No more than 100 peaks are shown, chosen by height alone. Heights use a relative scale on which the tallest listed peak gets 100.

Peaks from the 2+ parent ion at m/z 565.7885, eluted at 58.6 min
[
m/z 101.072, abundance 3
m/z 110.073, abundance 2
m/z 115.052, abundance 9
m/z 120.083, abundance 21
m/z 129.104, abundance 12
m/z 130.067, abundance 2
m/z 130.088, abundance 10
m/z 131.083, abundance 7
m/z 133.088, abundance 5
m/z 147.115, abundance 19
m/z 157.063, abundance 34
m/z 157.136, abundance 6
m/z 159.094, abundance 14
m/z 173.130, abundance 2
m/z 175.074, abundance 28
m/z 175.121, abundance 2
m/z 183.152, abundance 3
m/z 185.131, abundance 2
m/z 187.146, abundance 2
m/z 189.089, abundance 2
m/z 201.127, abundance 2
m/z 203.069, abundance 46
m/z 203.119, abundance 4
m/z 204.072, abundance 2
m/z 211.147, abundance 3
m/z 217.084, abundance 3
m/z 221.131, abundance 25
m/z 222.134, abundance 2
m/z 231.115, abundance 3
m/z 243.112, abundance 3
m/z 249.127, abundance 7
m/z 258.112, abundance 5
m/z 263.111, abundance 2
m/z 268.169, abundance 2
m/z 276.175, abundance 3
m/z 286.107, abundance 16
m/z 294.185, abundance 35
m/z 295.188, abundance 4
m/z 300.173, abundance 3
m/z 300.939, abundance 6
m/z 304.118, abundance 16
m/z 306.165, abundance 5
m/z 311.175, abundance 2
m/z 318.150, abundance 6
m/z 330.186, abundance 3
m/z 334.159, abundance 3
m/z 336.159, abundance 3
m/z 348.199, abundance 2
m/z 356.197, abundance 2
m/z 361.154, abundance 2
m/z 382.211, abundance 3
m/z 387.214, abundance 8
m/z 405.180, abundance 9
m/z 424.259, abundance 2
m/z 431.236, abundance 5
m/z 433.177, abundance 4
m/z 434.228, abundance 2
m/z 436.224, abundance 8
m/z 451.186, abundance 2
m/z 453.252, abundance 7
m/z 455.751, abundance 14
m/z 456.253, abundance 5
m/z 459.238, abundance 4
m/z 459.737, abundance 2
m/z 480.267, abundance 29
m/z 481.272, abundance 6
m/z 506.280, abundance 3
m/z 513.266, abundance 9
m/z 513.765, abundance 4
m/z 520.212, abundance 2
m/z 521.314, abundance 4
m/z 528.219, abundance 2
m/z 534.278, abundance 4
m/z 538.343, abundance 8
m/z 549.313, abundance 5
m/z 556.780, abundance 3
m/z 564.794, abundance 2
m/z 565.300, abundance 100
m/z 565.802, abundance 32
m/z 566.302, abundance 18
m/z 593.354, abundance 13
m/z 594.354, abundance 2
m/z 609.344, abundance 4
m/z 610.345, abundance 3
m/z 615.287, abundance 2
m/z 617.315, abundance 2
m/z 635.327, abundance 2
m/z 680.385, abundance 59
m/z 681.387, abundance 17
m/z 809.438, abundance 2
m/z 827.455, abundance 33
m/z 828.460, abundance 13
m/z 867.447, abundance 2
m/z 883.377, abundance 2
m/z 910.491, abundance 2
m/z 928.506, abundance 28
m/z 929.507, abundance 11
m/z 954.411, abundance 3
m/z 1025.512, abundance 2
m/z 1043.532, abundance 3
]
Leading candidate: SDTFSLWFK - 99%
Molecular formula: C55H75N11O15
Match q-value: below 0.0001
Protein: Undecaprenyl-diphosphatase (uppP, A0AAW8RAN6)
Neutral mass: 1129.562 Da
Identified fragments:
120.08  immonium F
129.10  y1-H2O
130.09  y1-NH3
147.12  y1
159.09  immonium W
173.13  internal-SL-CO
175.07  a2
189.09  internal-DT-CO
201.13  internal-SL
203.07  b2
204.07  b2 isotope
217.08  internal-DT
221.13  internal-TF-CO
222.13  internal-TF-CO isotope
231.12  internal-TF-H2O
249.13  internal-TF
276.18  y2-H2O
286.11  b3-H2O
294.19  y2
295.19  y2 isotope
300.17  internal-LW
304.12  b3
306.17  internal-WF-CO
318.15  internal-TFS-H2O
330.19  internal-FSL-H2O
334.16  internal-WF
336.16  internal-TFS
348.20  internal-FSL
433.18  b4-H2O
451.19  b4
455.75  y7-H2O^2
456.25  y7-H2O^2 isotope
480.27  y3
481.27  y3 isotope
513.27  y8-H2O^2
513.77  y8-H2O^2 isotope
520.21  b5-H2O
534.28  internal-FSLW
556.78  parent-H2O^2
593.35  y4
594.35  y4 isotope
680.39  y5
681.39  y5 isotope
809.44  y6-H2O
827.46  y6
828.46  y6 isotope
910.49  y7-H2O
928.51  y7
929.51  y7 isotope
1043.53  y8

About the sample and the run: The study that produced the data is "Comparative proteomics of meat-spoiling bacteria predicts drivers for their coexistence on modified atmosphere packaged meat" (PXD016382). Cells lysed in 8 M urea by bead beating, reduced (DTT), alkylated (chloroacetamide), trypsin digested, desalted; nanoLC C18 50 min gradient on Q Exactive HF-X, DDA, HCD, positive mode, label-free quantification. Conditions of this sample: material: bacterial cells; medium: meat simulation medium; time: exponential growth phase. The proteins had been digested by trypsin. Peptides were fragmented with HCD and the spectra were recorded on Q Exactive HF-X.